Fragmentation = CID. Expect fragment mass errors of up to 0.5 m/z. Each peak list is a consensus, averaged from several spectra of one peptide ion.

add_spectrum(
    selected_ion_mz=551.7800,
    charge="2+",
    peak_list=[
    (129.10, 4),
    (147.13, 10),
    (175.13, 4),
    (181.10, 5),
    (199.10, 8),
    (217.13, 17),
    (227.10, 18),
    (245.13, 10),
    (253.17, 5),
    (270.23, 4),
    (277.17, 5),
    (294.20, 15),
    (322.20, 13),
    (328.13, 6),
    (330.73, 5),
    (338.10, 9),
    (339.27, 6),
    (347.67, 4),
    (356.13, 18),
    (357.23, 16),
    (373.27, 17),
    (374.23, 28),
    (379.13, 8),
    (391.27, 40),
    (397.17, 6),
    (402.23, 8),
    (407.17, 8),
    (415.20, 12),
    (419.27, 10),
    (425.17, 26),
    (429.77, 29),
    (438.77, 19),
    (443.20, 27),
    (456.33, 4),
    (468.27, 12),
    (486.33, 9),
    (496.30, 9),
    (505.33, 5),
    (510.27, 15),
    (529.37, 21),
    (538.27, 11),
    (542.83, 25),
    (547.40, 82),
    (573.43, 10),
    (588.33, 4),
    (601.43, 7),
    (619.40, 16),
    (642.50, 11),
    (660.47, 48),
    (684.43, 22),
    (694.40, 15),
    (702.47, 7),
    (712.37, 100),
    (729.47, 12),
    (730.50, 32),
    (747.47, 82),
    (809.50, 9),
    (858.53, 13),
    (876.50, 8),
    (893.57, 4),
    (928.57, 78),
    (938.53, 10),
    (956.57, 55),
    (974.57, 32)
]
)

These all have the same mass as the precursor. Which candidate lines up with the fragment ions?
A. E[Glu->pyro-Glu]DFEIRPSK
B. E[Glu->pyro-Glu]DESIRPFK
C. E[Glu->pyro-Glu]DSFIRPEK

Pick B, E[Glu->pyro-Glu]DESIRPFK. Matched b and y ion counts: 9 for A, 17 for B and 11 for C.

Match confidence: 0.99
Peak identities:
147.13 → y1
294.20 → y2
391.27 → y3
547.40 → y4
660.47 → y5
330.73 → y5^2
747.47 → y6
876.50 → y7
438.77 → y7^2
496.30 → y8^2
227.10 → b2
356.13 → b3
443.20 → b4
712.37 → b6
809.50 → b7
956.57 → b8
129.10 → y1-18
277.17 → y2-17
373.27 → y3-18
529.37 → y4-18
729.47 → y6-18
730.50 → y6-17
858.53 → y7-18
974.57 → y8-17
338.10 → b3-18
425.17 → b4-18
538.27 → b5-18
694.40 → b6-18
938.53 → b8-18
199.10 → a2
328.13 → a3
415.20 → a4
374.23 → y3-17 or y6^2
542.83 → precursor-18^2